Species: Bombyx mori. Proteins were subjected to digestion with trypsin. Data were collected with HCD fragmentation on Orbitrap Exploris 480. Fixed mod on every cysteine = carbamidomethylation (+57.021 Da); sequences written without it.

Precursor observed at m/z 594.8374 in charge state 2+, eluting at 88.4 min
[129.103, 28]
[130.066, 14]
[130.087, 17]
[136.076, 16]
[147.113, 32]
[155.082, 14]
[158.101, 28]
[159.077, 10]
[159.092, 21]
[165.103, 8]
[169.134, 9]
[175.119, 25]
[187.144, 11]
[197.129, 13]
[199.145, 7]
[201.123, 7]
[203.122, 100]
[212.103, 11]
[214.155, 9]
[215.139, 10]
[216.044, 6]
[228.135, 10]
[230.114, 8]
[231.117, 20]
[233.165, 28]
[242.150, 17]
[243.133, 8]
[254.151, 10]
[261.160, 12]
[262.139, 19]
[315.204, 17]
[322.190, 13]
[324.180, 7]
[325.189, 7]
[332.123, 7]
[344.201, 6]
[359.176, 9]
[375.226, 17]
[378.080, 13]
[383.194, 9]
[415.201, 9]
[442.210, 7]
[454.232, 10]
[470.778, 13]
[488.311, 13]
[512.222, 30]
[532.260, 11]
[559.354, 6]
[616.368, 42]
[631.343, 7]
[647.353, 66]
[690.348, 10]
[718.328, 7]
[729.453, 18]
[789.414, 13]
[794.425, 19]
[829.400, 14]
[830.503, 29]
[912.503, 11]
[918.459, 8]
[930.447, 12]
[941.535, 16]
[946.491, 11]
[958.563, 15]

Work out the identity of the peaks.
y1 = 147.113, y2 = 262.139, y3 = 375.226, y4 = 488.311, y6 = 616.368, y7 = 729.453, y8 = 830.503, y9 = 958.563, b2 = 231.117, b3 = 359.176, y1-H2O = 129.103, y1-NH3 = 130.087, y9-NH3 = 941.535, y9-H2O²⁺ = 470.778, b4-H2O = 442.210, a2 = 203.122, int IGA = 242.150

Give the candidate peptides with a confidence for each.
MVQTIGALLDK [almost certain, 99%]

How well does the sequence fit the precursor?
With a calculated m/z of 594.8365, the error comes to +1.6 ppm.

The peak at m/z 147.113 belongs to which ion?
That's y1 at m/z 147.113, in other words the last residue (K), charge 1+.

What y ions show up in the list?
y1, y2, y3, y4, y6, y7, y8 and y9.

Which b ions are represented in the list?
b2 and b3.